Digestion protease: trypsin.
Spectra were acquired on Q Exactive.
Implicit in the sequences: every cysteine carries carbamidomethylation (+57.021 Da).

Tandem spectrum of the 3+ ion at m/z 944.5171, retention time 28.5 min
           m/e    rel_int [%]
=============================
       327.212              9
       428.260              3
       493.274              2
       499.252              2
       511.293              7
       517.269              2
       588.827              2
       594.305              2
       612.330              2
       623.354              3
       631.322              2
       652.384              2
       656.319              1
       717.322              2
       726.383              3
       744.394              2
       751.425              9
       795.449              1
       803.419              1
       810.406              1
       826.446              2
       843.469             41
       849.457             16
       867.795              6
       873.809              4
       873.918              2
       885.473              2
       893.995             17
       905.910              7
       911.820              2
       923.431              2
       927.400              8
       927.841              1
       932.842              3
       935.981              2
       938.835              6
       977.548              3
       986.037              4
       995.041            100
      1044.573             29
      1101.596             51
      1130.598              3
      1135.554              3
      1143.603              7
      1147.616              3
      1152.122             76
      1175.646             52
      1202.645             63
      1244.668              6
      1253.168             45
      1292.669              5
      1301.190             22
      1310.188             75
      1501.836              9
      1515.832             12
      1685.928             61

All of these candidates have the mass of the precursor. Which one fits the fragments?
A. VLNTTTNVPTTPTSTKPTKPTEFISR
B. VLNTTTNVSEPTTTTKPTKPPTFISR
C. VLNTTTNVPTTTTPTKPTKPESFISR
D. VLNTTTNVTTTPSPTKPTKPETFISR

D, that is, VLNTTTNVTTTPSPTKPTKPETFISR.

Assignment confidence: confident
Matched peaks: 995.041 = y18++, 1152.122 = y21++, 1310.188 = y24++, 1202.645 = y22++, 1685.928 = y15+, 1175.646 = y10+, 1101.596 = y20++, 1253.168 = y23++, 843.469 = b8+, 1044.573 = y19++, 1301.190 = y24-H2O++, 893.995 = y16++, 849.457 = y7+, 1501.836 = y13+, 751.425 = y13++, 511.293 = b5-H2O+, 1143.603 = y21-NH3++, 938.835 = precursor-NH3+++, 1244.668 = y23-NH3++, 986.037 = y18-H2O++, 623.354 = y5+, 977.548 = y8+, 726.383 = b7-H2O+, 744.394 = b7+, 885.473 = y16-NH3++, 612.330 = b6-H2O+